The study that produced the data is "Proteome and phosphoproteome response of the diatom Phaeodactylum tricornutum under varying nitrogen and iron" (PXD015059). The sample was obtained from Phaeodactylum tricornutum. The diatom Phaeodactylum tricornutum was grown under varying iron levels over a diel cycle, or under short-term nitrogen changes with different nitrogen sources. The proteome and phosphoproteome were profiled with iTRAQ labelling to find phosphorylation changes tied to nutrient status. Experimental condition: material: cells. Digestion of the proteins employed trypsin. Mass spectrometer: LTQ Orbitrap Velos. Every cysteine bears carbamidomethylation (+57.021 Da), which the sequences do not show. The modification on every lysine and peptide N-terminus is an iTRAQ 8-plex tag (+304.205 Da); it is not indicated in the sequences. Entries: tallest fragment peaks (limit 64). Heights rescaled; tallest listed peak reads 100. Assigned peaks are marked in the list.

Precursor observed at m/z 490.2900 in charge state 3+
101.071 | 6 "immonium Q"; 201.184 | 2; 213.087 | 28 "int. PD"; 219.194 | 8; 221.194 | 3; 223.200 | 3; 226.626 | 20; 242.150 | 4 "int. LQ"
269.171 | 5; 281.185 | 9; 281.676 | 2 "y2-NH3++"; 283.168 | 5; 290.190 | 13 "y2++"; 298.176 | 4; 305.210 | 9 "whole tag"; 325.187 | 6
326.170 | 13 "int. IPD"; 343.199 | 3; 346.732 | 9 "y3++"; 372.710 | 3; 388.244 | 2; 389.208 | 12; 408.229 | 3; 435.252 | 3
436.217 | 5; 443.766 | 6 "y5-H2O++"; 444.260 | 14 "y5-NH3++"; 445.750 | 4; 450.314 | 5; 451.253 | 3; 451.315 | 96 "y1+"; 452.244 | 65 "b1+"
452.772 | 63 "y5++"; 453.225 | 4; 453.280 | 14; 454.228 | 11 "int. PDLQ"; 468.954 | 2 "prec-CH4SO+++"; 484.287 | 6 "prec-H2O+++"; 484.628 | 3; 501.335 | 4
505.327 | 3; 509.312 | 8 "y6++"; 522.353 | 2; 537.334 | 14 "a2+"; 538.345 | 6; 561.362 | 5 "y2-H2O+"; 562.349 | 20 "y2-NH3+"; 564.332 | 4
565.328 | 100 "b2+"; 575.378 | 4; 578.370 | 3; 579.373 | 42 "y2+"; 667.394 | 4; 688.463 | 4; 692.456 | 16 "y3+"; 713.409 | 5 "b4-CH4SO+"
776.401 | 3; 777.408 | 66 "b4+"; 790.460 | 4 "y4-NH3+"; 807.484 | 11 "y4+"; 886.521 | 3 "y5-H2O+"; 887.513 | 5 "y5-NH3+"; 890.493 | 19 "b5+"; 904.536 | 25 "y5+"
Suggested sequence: M(ox)IPDLQK [0.99]
Share of listed intensity explained: 81%
Bond coverage: 6 of 6
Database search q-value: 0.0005
Protein's organism: Phaeodactylum tricornutum